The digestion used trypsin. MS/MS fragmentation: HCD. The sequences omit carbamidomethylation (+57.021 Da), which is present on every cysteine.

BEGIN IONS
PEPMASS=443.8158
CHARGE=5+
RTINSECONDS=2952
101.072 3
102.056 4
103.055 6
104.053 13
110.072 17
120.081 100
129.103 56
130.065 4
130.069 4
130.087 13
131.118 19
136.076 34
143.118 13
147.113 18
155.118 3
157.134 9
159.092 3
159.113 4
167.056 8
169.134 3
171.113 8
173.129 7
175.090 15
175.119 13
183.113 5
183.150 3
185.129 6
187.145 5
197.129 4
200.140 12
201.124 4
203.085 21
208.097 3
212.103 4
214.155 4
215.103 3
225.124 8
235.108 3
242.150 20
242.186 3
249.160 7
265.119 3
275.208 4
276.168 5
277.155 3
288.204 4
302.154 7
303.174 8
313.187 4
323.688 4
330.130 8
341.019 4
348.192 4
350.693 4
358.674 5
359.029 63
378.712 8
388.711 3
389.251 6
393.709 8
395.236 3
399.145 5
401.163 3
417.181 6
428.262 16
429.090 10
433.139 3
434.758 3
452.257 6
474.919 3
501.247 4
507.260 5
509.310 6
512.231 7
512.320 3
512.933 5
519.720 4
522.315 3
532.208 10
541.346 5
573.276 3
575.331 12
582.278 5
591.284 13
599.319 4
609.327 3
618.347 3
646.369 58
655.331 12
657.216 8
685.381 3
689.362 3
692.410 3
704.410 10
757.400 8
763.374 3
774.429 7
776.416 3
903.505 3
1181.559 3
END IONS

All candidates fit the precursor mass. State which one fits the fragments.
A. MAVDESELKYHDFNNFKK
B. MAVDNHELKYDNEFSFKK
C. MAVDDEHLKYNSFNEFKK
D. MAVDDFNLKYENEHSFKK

D, that is, MAVDDFNLKYENEHSFKK. Matched ions (b and y): 5 for A, 6 for B, 8 for C and 14 for D.

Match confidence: secure
Matched peaks: 120.081 is imm. F, 646.369 is y5, 129.103 is y1-18, 136.076 is imm. Y, 203.085 is b2, 147.113 is y1, 110.072 is imm. H, 175.090 is a2, 591.284 is y9(2+), 143.118 is AV-28 internal, 104.053 is imm. M, 130.087 is y1-17, 655.331 is y10(2+), 532.208 is b5, 757.400 is y6-18, 330.130 is VDD internal, 171.113 is AV internal, 302.154 is b3, 509.310 is y4, 417.181 is b4, 512.933 is y12(3+), 582.278 is y9-18(2+), 102.056 is imm. E, 275.208 is y2, 323.688 is y5(2+), 1181.559 is y9, 235.108 is SF internal, 474.919 is y11(3+), 215.103 is VD internal, 242.186 is LK internal